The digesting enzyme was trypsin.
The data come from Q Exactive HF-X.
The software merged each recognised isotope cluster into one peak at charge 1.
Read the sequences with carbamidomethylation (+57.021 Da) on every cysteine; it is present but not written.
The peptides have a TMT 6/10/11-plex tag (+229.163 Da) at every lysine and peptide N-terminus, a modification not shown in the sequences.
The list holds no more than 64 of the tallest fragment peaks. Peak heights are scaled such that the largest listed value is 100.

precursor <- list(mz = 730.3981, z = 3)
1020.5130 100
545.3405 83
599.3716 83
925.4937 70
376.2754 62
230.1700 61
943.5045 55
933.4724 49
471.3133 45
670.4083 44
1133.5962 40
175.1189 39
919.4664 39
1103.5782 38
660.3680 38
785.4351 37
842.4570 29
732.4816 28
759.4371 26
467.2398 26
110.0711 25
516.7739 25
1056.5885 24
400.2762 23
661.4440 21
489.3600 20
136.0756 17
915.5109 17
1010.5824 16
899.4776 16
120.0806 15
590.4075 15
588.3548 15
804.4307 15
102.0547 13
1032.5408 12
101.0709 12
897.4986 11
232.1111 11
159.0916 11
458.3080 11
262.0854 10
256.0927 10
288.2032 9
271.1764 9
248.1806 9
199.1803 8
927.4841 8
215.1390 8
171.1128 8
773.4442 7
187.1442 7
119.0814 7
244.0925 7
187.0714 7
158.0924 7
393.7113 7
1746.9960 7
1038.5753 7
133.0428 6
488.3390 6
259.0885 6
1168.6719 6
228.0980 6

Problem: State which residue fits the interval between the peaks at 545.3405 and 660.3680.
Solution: The distance between the peaks is 115.0275, which fits the residue mass of aspartate (D), 115.0269.

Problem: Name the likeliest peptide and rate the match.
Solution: GLAQADGTLITCVDSGILR
Conf.: almost certain
Competing matches: -

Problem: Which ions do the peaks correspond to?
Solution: 1020.5130: y9; 545.3405: y5; 599.3716: b4; 925.4937: b8-H2O; 230.1700: tag ion; 943.5045: b8; 471.3133: b3; 670.4083: b5; 1133.5962: y10; 175.1189: y1; 919.4664: y8; 660.3680: y6; 785.4351: b6; 842.4570: b7; 759.4371: y7; 1056.5885: b9; 400.2762: b2; 915.5109: a8; 101.0709: imm Q; 458.3080: y4; 262.0854: int. TC; 288.2032: y2; 271.1764: y2-NH3; 215.1390: int. TL; 171.1128: int. GI; 187.1442: int. TL-CO; 244.0925: int. ADG; 187.0714: int. AD; 158.0924: y1-NH3; 1038.5753: b9-H2O; 133.0428: imm C(cam)

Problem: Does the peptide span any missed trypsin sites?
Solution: Count: 0.

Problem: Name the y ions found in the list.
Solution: y1, y2, y4, y5, y6, y7, y8, y9 and y10.

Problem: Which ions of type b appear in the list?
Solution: b2, b3, b4, b5, b6, b7, b8 and b9.